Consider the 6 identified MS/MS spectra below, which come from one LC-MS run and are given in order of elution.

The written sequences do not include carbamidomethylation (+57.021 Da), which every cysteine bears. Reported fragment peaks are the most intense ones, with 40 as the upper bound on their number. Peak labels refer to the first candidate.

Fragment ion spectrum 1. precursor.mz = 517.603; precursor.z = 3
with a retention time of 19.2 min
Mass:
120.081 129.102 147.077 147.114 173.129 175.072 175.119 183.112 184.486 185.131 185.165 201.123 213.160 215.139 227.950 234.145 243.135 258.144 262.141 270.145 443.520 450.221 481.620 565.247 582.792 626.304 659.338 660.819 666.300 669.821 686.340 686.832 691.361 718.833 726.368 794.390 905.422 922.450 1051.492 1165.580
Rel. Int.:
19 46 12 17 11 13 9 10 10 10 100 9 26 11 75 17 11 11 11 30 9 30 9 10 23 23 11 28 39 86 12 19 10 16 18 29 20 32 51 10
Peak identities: y1 +K 147.114 | y2 +D 262.141 | y4 +TS 450.221 | y5 +D 565.247 | y6 +T 666.300 | y7 +K 794.390 | y8 +Q 922.450 | y9 +E 1051.492 | y10²⁺ +I 582.792 | y11²⁺ +S 626.304 | y12²⁺ +S 669.821 | y13²⁺ +I 726.368 | b2 +VI 213.160 | y1-H2O 129.102 | y8-NH3 905.422 | y12-H2O²⁺ 660.819 | a2 185.165 | int. SS-CO 147.077 | int. IS-CO 173.129 | int. SS 175.072 | int. IS-H2O 183.112 | int. IS 201.123 | int. IE-CO 215.139 | int. IE 243.135
Rank 1: VISSIEQKTDTSDK (confidence 0.99)
Formula: C64H111N17O27; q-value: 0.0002; Observed mass: 1549.787 Da; Order taken from the database: T11-S12

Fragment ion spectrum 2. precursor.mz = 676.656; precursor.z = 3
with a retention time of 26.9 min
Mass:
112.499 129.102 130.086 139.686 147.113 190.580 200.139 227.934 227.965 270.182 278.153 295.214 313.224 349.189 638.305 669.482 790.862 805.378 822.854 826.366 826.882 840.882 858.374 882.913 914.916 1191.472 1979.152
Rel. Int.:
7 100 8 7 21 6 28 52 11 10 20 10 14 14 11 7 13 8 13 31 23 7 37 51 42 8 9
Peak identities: y1 +K 147.113 | y2 +M 278.153 | y3 +A 349.189 | y6 +M(+15.99)AA 638.305 | y14²⁺ 822.854 | y15²⁺ +A 858.374 | y16²⁺ +L 914.916 | b2 +AK 200.139 | b3 +L 313.224 | y1-H2O 129.102 | y1-NH3 130.086 | y14-CH4SO²⁺ 790.862 | y16-CH4SO²⁺ 882.913 | b3-H2O 295.214
Rank 1: AKLAEQAERYDDM(+15.99)AAAMK (confidence 0.90)
Formula: C84H138N24O30S2; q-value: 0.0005; Observed mass: 2026.946 Da; Order taken from the database: A1-K2, E5-D12, M13-A15

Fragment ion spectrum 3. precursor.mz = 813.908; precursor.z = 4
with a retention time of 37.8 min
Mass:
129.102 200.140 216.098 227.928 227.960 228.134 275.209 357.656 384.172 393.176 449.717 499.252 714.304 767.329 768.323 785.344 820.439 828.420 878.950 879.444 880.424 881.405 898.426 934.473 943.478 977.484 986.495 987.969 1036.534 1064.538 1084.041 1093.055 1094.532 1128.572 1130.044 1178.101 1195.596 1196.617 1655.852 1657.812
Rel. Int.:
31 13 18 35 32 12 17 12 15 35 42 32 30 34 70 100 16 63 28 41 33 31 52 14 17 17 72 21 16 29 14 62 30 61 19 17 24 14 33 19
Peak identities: y2 +KK 275.209 | y7 820.439 | y10 +SCK 1195.596 | y14 1655.852 | y14²⁺ 828.420 | y15²⁺ +T 878.950 | y17²⁺ +SQ 986.495 | y19²⁺ +GV 1064.538 | y20²⁺ +G 1093.055 | y21²⁺ +A 1128.572 | y22²⁺ +V 1178.101 | b2 +QV 228.134 | b7 714.304 | b8 +A 785.344 | b9 +L 898.426 | y1-H2O 129.102 | y16-NH3²⁺ 934.473 | y17-H2O²⁺ 977.484 | y20-H2O²⁺ 1084.041 | b8-H2O 767.329 | b8-NH3 768.323 | b9-H2O 880.424 | b9-NH3 881.405 | a2 200.140 | int. SQ 216.098 | y15²⁺+i 879.444
Rank 1: QVADEGNALVAGGVSQTPSYLSCKSETEVKK (confidence 0.90)
Formula: C137H226N38O51S; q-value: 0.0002; Observed mass: 3251.603 Da; Order taken from the database: Q1-V2, A3-N7, G13-V14, S15-Q16, P18-L21, S22-K24, S25-V29

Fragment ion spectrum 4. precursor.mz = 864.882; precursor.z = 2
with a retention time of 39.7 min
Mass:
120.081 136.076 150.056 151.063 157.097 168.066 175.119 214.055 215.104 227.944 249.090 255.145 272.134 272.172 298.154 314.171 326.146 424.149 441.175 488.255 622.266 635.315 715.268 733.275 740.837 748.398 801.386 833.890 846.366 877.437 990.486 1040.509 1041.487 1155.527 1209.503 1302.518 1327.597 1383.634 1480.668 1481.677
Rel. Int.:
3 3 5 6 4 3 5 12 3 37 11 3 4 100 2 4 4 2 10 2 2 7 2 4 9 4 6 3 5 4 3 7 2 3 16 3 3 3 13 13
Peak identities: y1 +R 175.119 | y2 +P 272.172 | y5 +FTD 635.315 | y6 +I 748.398 | y7 +E 877.437 | y8 +Y 1040.509 | y9 +D 1155.527 | y12 +GGN 1383.634 | y13 +P 1480.668 | y13²⁺ 740.837 | b2 +TM(+15.99) 249.090 | y2-NH3 255.145 | int. PGGN 326.146 | int. PGGND 441.175 | F immonium 120.081 | Y immonium 136.076 | y13+i 1481.677
Rank 1: TM(+15.99)PGGNDYEIFTDPR (confidence 0.99)
Formula: C74H109N19O27S; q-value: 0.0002; Observed mass: 1727.749 Da; Order taken from the database: T1-M2, G4-N6, F11-D13

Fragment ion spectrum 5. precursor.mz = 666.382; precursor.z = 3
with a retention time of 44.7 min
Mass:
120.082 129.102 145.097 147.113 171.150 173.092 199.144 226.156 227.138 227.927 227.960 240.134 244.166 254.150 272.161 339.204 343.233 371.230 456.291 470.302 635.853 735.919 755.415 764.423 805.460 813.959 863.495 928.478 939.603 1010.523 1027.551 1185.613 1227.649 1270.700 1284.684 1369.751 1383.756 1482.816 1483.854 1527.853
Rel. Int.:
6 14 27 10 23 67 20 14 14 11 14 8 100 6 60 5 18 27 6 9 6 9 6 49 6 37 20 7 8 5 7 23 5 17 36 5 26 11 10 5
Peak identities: y1 +K 147.113 | y2 +P 244.166 | y3 +V 343.233 | y8 939.603 | y11 +TDD 1270.700 | y11²⁺ 635.853 | y13²⁺ +TV 735.919 | y14 +G 1527.853 | y14²⁺ 764.423 | y15²⁺ +V 813.959 | y16²⁺ +V 863.495 | b2 +TA 173.092 | b3 +V 272.161 | b4 +V 371.230 | b5 +V 470.302 | y1-H2O 129.102 | y2-H2O 226.156 | y2-NH3 227.138 | y14-H2O²⁺ 755.415 | b3-H2O 254.150 | a2 145.097 | int. VV-CO 171.150 | int. VV 199.144
Rank 1: TAVVVGTVTDDVRVLEVPK (confidence 0.99)
Formula: C88H153N23O29; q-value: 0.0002; Observed mass: 1996.124 Da; Order taken from the database: T1-A2, T7-V8, T9-D11, V12-E16

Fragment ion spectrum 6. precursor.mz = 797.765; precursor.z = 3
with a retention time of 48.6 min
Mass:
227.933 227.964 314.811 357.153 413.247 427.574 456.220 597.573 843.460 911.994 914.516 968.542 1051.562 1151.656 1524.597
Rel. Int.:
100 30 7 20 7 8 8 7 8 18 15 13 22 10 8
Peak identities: y7 843.460 | y8 +A 914.516 | y9 +H 1051.562 | y18²⁺ 911.994 | y19²⁺ +L 968.542 | b3 +NNQ 357.153 | b4 +V 456.220
Rank 1: NNQVLGIGSGSTIVHAVQQIAER (confidence 0.90)
Formula: C101H171N33O34; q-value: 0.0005; Observed mass: 2390.273 Da; Order taken from the database: N1-Q3, G6-V14, V17-R23

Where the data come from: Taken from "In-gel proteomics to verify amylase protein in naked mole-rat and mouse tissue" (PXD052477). The study covers Mus musculus and Heterocephalus glaber. Recorded for this sample: extract: in-gel tryptic digest. The protein sample was treated with trypsin for digestion. The measurements used Orbitrap Exploris 480 as the mass spectrometer and HCD for fragmentation.